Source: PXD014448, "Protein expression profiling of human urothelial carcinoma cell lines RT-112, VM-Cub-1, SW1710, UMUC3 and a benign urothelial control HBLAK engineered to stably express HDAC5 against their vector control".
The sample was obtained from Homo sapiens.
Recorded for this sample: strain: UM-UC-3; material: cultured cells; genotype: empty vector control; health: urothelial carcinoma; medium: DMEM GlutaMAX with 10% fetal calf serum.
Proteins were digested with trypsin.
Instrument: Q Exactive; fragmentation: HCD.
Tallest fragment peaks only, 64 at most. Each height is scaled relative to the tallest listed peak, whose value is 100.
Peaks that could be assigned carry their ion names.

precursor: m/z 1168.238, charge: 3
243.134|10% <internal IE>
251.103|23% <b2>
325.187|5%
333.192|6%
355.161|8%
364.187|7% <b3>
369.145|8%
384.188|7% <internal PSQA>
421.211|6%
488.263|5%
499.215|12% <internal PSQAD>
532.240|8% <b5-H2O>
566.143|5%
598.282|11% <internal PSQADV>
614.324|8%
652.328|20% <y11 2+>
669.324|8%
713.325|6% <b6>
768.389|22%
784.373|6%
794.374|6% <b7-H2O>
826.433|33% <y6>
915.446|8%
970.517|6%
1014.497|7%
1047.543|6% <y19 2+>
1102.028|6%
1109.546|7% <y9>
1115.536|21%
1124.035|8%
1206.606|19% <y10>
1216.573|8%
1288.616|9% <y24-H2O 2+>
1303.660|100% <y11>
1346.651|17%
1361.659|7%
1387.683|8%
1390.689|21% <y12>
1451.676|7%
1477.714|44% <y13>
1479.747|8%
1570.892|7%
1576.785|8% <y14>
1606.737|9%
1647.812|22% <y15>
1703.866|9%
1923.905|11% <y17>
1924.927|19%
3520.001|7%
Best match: SYIEGYVPSQADVAVFEAVSSPPPADLC[Carbamidomethyl]H[Carbamidomethyl]ALR
Confidence: 0.35
Lower-ranked matches: none
Measured neutral mass: 3501.692 Da